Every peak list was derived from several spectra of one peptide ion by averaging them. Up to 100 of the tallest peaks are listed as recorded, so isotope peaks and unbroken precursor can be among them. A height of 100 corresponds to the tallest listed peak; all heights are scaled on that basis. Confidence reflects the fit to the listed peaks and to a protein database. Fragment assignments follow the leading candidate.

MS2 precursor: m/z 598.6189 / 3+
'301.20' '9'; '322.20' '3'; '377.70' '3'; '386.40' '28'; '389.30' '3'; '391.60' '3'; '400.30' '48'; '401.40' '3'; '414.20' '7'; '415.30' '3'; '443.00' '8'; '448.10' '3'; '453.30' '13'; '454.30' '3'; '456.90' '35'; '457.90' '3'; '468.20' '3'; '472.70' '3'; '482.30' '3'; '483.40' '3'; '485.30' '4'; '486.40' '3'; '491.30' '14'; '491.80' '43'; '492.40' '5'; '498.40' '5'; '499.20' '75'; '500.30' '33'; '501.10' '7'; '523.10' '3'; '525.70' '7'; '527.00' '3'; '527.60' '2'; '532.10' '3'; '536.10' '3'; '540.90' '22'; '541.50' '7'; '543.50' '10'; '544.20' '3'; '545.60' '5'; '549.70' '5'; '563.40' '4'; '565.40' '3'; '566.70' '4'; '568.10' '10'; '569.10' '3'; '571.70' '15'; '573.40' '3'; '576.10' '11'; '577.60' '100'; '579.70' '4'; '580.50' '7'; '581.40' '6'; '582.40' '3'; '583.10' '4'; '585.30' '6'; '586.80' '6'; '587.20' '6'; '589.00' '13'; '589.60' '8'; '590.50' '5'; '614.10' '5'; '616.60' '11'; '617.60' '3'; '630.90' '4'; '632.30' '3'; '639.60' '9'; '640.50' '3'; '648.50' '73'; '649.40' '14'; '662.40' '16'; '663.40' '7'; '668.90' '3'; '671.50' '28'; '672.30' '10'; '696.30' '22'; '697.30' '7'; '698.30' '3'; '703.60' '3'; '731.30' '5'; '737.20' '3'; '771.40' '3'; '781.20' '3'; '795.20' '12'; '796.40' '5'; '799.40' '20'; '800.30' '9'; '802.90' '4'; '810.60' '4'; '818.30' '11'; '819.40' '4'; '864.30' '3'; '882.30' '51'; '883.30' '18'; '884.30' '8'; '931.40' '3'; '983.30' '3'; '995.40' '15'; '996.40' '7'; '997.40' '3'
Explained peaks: y2 +M(+15.99)R at 322.20, y3 +M at 453.30, y4 +D at 568.10, y5 +Q at 696.30, y6 +V at 795.20, y7 +S at 882.30, y8 +I at 995.40, y10 2+ +YH at 648.50, b4 at 499.20, b5 +Y at 662.40, b6 +H at 799.40, b6 2+ at 400.30, b7 2+ +I at 456.90, b11 2+ at 671.50, b8-H2O 2+ at 491.30, b9-H2O 2+ or b13 3+ at 540.90, y3 isotope at 454.30, y4 isotope at 569.10, b5 isotope at 663.40, y5 isotope at 697.30, b6 isotope at 800.30, y7 isotope at 883.30, y8 isotope at 996.40
Rank 1: NRLDYHISVQDMM(+15.99)R - 0.80; alternatively NRLDYHISVQDM(+15.99)MR - 0.20
Protein match: ATP synthase peripheral stalk subunit b, mitochondrial (Atp5pb, P19511)

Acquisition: The sample was prepared from Rattus norvegicus. Peptide fragmentation: CID. Fragment m/z values are accurate only to about 0.5.